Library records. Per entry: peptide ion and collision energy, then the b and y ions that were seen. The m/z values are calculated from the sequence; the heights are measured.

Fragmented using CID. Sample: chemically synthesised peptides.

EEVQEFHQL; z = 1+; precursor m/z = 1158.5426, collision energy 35
Mz = 1027.448 height = 100 ann = b8
Mz = 899.389 height = 60 ann = b7
Mz = 397.219 height = 20 ann = y3
Mz = 900.457 height = 18 ann = y7
Mz = 544.288 height = 13 ann = y4
Mz = 673.330 height = 8 ann = y5
Mz = 762.330 height = 7 ann = b6
Mz = 801.389 height = 6 ann = y6
Mz = 1029.500 height = 4 ann = y8
Mz = 615.262 height = 3 ann = b5

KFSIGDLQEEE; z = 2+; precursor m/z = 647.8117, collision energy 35
Mz = 889.478 height = 100 ann = b8
Mz = 574.285 height = 91 ann = b10++
Mz = 1018.520 height = 91 ann = b9
Mz = 1147.563 height = 69 ann = b10
Mz = 1019.453 height = 64 ann = y9
Mz = 761.419 height = 57 ann = b7
Mz = 476.287 height = 49 ann = b4
Mz = 819.337 height = 49 ann = y7
Mz = 534.204 height = 31 ann = y4
Mz = 762.315 height = 27 ann = y6
Mz = 932.421 height = 23 ann = y8
Mz = 406.146 height = 17 ann = y3
Mz = 277.103 height = 16 ann = y2
Mz = 363.203 height = 12 ann = b3
Mz = 533.308 height = 11 ann = b5
Mz = 276.171 height = 10 ann = b2
Mz = 445.243 height = 1 ann = b8++
Mz = 1166.521 height = 1 ann = y10

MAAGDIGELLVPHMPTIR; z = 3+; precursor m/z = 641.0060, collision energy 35
Mz = 859.967 height = 100 ann = y16++
Mz = 824.448 height = 40 ann = y15++
Mz = 681.882 height = 39 ann = y12++
Mz = 895.485 height = 29 ann = y17++
Mz = 738.424 height = 22 ann = y13++
Mz = 851.456 height = 21 ann = y7
Mz = 475.766 height = 19 ann = y8++
Mz = 426.231 height = 15 ann = y7++
Mz = 795.937 height = 13 ann = y14++
Mz = 377.705 height = 9 ann = y6++
Mz = 559.254 height = 9 ann = b6
Mz = 971.487 height = 9 ann = b10
Mz = 486.303 height = 6 ann = y4
Mz = 617.344 height = 6 ann = y5
Mz = 274.122 height = 5 ann = b3
Mz = 446.170 height = 5 ann = b5
Mz = 532.308 height = 5 ann = y9++
Mz = 616.276 height = 5 ann = b7
Mz = 203.085 height = 4 ann = b2
Mz = 588.850 height = 4 ann = y10++
Mz = 653.371 height = 4 ann = y11++
Mz = 754.403 height = 3 ann = y6
Mz = 950.524 height = 3 ann = y8
Mz = 243.655 height = 2 ann = y4++
Mz = 718.357 height = 2 ann = b14++
Mz = 745.319 height = 2 ann = b8
Mz = 817.407 height = 2 ann = b16++
Mz = 858.403 height = 2 ann = b9
Mz = 1070.555 height = 2 ann = b11
Mz = 766.884 height = 1 ann = b15++
Mz = 1063.608 height = 1 ann = y9

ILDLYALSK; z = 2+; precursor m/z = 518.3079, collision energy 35
Mz = 809.440 height = 100 ann = y7
Mz = 227.175 height = 23 ann = b2
Mz = 581.329 height = 16 ann = y5
Mz = 342.202 height = 10 ann = b3
Mz = 694.413 height = 9 ann = y6
Mz = 922.524 height = 8 ann = y8
Mz = 418.266 height = 6 ann = y4
Mz = 455.286 height = 6 ann = b4
Mz = 234.145 height = 3 ann = y2
Mz = 618.350 height = 3 ann = b5
Mz = 802.471 height = 3 ann = b7
Mz = 347.229 height = 2 ann = y3
Mz = 689.387 height = 2 ann = b6
Mz = 461.766 height = 1 ann = y8++

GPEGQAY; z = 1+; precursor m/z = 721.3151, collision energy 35
Mz = 540.241 height = 100 ann = b6
Mz = 469.204 height = 43 ann = b5
Mz = 284.124 height = 36 ann = b3
Mz = 341.146 height = 14 ann = b4
Mz = 438.198 height = 5 ann = y4
Mz = 381.177 height = 4 ann = y3
Mz = 664.294 height = 3 ann = y6
Mz = 567.241 height = 2 ann = y5
Mz = 253.118 height = 1 ann = y2

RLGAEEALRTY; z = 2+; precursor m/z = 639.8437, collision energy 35
Mz = 498.783 height = 100 ann = b9++
Mz = 527.294 height = 84 ann = b5
Mz = 623.351 height = 71 ann = y5
Mz = 656.336 height = 58 ann = b6
Mz = 840.457 height = 50 ann = b8
Mz = 549.307 height = 42 ann = b10++
Mz = 727.373 height = 42 ann = b7
Mz = 752.394 height = 42 ann = y6
Mz = 1009.495 height = 29 ann = y9
Mz = 1122.579 height = 26 ann = y10
Mz = 283.129 height = 18 ann = y2
Mz = 270.192 height = 8 ann = b2
Mz = 398.251 height = 8 ann = b4
Mz = 420.732 height = 8 ann = b8++
Mz = 439.230 height = 8 ann = y3
Mz = 476.740 height = 8 ann = y8++
Mz = 996.559 height = 8 ann = b9
Mz = 327.214 height = 5 ann = b3
Mz = 376.701 height = 5 ann = y6++
Mz = 552.314 height = 5 ann = y4
Mz = 881.436 height = 5 ann = y7
Mz = 952.473 height = 5 ann = y8
Mz = 182.081 height = 3 ann = y1
Mz = 264.150 height = 3 ann = b5++
Mz = 312.179 height = 3 ann = y5++
Mz = 364.190 height = 3 ann = b7++
Mz = 441.222 height = 3 ann = y7++

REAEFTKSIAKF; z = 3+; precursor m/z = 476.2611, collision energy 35
Mz = 631.349 height = 100 ann = b11++
Mz = 565.334 height = 43 ann = y5
Mz = 567.301 height = 37 ann = b10++
Mz = 734.347 height = 34 ann = b6
Mz = 486.231 height = 33 ann = b4
Mz = 633.299 height = 32 ann = b5
Mz = 166.086 height = 28 ann = y1
Mz = 471.276 height = 15 ann = y8++
Mz = 531.783 height = 15 ann = b9++
Mz = 397.742 height = 12 ann = y7++
Mz = 693.429 height = 11 ann = y6
Mz = 347.218 height = 9 ann = y6++
Mz = 431.725 height = 9 ann = b7++
Mz = 635.838 height = 9 ann = y11++
Mz = 294.181 height = 7 ann = y2
Mz = 367.677 height = 7 ann = b6++
Mz = 571.316 height = 7 ann = y10++
Mz = 862.442 height = 7 ann = b7
Mz = 183.113 height = 6 ann = y3++
Mz = 365.218 height = 6 ann = y3
Mz = 357.188 height = 5 ann = b3
Mz = 535.798 height = 4 ann = y9++
Mz = 283.171 height = 2 ann = y5++
Mz = 286.151 height = 2 ann = b2
Mz = 794.477 height = 2 ann = y7
Mz = 1062.558 height = 2 ann = b9
Mz = 1133.595 height = 2 ann = b10

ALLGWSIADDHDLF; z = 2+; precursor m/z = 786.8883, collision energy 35
Mz = 694.828 height = 100 ann = y12++
Mz = 704.349 height = 86 ann = b13++
Mz = 647.807 height = 66 ann = b12++
Mz = 1032.463 height = 64 ann = y9
Mz = 832.347 height = 60 ann = y7
Mz = 1275.564 height = 43 ann = y11
Mz = 741.429 height = 38 ann = b7
Mz = 761.310 height = 34 ann = y6
Mz = 638.286 height = 30 ann = y11++
Mz = 541.313 height = 29 ann = b5
Mz = 945.431 height = 28 ann = y8
Mz = 751.370 height = 19 ann = y13++
Mz = 1294.606 height = 18 ann = b12
Mz = 1218.543 height = 16 ann = y10
Mz = 628.345 height = 13 ann = b6
Mz = 609.775 height = 10 ann = y10++
Mz = 1407.690 height = 10 ann = b13
Mz = 646.283 height = 9 ann = y5
Mz = 298.213 height = 8 ann = b3
Mz = 355.234 height = 7 ann = b4
Mz = 812.466 height = 7 ann = b8
Mz = 927.493 height = 6 ann = b9
Mz = 1042.520 height = 6 ann = b10
Mz = 1388.648 height = 6 ann = y12
Mz = 531.256 height = 5 ann = y4
Mz = 473.219 height = 4 ann = y8++
Mz = 279.170 height = 3 ann = y2
Mz = 516.735 height = 3 ann = y9++
Mz = 590.293 height = 2 ann = b11++
Mz = 1179.579 height = 2 ann = b11